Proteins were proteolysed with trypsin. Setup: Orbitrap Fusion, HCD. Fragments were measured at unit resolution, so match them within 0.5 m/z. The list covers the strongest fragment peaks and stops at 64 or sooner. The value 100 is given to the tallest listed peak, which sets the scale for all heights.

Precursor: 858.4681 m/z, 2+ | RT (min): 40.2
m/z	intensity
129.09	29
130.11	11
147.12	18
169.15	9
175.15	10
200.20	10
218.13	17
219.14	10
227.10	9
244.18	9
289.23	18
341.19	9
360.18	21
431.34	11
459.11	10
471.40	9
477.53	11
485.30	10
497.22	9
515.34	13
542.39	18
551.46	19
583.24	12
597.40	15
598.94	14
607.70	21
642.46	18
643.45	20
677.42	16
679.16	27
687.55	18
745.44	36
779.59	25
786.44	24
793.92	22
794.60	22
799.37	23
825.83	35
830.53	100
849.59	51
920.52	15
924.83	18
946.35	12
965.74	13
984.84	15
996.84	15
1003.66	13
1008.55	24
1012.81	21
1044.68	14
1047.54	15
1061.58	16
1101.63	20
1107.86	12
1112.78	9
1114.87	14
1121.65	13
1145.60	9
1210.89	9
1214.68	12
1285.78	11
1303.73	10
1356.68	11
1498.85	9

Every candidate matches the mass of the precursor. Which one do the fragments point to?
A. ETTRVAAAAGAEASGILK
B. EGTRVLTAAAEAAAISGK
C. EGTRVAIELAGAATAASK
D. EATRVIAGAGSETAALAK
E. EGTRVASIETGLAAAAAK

Candidate E: EGTRVASIETGLAAAAAK. Count the b and y ions that match: 4 for A, 3 for B, 5 for C, 4 for D and 16 for E.

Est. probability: 0.98
Fragment assignments: 849.59: prec-H2O++, 129.09: y1-H2O, 786.44: a8, 793.92: y17++, 360.18: y4, 643.45: b13++, 1101.63: b11, 551.46: b11++, 289.23: y3, 147.12: y1, 218.13: y2, 597.40: y7-H2O or b6-NH3, 1044.68: b10, 515.34: a5, 1214.68: b12, 431.34: y5, 1285.78: b13, 1356.68: b14, 200.20: y2-H2O, 485.30: y6-NH3, 169.15: b2-H2O, 1498.85: b16